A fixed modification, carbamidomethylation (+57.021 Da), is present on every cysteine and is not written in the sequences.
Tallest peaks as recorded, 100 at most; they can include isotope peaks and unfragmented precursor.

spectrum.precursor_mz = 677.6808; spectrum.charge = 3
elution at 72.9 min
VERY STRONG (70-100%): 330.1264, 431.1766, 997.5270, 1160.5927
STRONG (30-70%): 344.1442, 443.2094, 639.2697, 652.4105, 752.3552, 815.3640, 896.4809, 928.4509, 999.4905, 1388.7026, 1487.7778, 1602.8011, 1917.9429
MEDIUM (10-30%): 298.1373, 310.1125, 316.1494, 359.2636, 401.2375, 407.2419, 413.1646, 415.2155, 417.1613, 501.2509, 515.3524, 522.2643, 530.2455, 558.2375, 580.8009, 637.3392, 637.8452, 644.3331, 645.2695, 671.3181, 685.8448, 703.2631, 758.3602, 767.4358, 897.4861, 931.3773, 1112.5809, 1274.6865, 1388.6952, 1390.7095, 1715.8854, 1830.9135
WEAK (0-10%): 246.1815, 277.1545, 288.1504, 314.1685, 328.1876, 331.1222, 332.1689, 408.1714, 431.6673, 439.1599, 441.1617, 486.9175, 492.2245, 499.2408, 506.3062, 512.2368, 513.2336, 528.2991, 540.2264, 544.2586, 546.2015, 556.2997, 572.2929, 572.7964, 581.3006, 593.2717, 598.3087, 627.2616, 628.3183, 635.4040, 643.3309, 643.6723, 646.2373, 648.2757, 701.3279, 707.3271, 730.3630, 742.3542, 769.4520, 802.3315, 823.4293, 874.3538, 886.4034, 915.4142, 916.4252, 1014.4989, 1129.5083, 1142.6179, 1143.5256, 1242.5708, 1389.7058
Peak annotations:
246.1815 → y2
359.2636 → y3
515.3524 → y5
652.4105 → y6
767.4358 → y7
896.4809 → y8
997.5270 → y9
1160.5927 → y10
580.8009 → y10++
637.3392 → y11++
1388.7026 → y12
1487.7778 → y13
1602.8011 → y14
1715.8854 → y15
1830.9135 → y16
1917.9429 → y17
316.1494 → b3
544.2586 → b5
643.3309 → b6
758.3602 → b7
572.2929 → y10-NH3++
685.8448 → y12-H2O++
298.1373 → b3-H2O
288.1504 → a3
730.3630 → a7
277.1545 → int. LY
310.1125 → int. DHG
328.1876 → int. IDV
330.1264 → int. DVD
344.1442 → int. DID
407.2419 → int. HGVI
431.1766 → int. SDID
439.1599 → int. EDHG
443.2094 → int. DIDV
572.7964 → y10-NH3++ 13C
581.3006 → y10++ 13C
637.8452 → y11++ 13C
897.4861 → y8 13C
1389.7058 → y12 13C
1390.7095 → y12 13C2
Candidate: ISDIDVDLYTEDHGVIVK (99%)
Calculated mass: 2030.0208 Da | Precursor error: -0.1 ppm | Bonds covered: 15 of 17 | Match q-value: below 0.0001 | Observed mass: 2030.021 Da
Further peaks fit a co-eluting peptide: LELAINYDFTR, 2+, precursor 677.85. Ions: y5 701.3279, y6 815.3640, y7 928.4509, y8 999.4905

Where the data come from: Proteolytic enzyme: trypsin. Acquisition was done on timsTOF Pro.